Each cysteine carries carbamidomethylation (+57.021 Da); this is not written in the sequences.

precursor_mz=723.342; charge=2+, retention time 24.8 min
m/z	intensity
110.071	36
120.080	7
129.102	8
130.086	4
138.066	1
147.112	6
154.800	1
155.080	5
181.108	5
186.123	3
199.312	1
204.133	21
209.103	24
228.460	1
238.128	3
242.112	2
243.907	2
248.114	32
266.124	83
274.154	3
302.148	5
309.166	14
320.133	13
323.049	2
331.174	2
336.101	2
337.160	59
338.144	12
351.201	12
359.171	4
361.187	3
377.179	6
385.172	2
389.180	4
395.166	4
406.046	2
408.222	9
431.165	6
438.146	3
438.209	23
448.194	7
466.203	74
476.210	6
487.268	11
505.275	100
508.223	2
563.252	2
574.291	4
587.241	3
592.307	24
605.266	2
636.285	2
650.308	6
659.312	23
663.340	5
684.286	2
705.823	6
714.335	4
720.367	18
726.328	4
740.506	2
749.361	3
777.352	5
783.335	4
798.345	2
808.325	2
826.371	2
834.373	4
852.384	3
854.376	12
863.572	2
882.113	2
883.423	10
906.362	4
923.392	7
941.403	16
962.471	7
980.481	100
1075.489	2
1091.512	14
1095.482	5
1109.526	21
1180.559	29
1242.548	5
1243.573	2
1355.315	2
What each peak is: 147.11 -> y_1 +K, 204.13 -> y_2 +G, 351.20 -> y_3 +F, 408.22 -> y_4 +G, 505.28 -> y_5 +P, 592.31 -> y_6 +S, 663.34 -> y_7 +A, 720.37 -> y_8 +G, 883.42 -> y_9 +Y, 980.48 -> y_10 +P, 1109.53 -> y_11 +E, 1180.56 -> y_12 +A, 659.31 -> y_13++ +H, 266.12 -> b_3 +GAH, 337.16 -> b_4 +A, 466.20 -> b_5 +E, 563.25 -> b_6 +P, 783.34 -> b_8 +YG, 854.38 -> b_9 +A, 941.40 -> b_10 +S, 1095.48 -> b_12 +PG, 1242.55 -> b_13 +F, 129.10 -> y_1-H2O, 130.09 -> y_1-NH3, 186.12 -> y_2-H2O, 574.29 -> y_6-H2O, 962.47 -> y_10-H2O, 1091.51 -> y_11-H2O, 650.31 -> y_13-H2O++, 248.11 -> b_3-H2O, 448.19 -> b_5-H2O, 923.39 -> b_10-H2O, 238.13 -> a_3, 309.17 -> a_4, 438.21 -> a_5, 714.34 -> p-H2O++, 155.08 -> internal PG, 181.11 -> internal AH-CO, 209.10 -> internal AH, 242.11 -> internal SPG, 302.15 -> internal PGF, 320.13 -> internal HAE-H2O, 338.14 -> internal HAE, 359.17 -> internal PGFG, 389.18 -> internal PYGA, 476.21 -> internal PYGAS, 110.07 -> H immonium, 120.08 -> F immonium
Plausible peptides:
1. GAHAEPYGASPGFGK (prob. 99%)
Modified residues: none; Formula: C65H92N18O20; Explained intensity: 89%; Observed mass: 1444.669 Da

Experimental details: Sample details: run type: standard. Method used for fragmentation: HCD. No biological sample was used; the peptides were synthesised.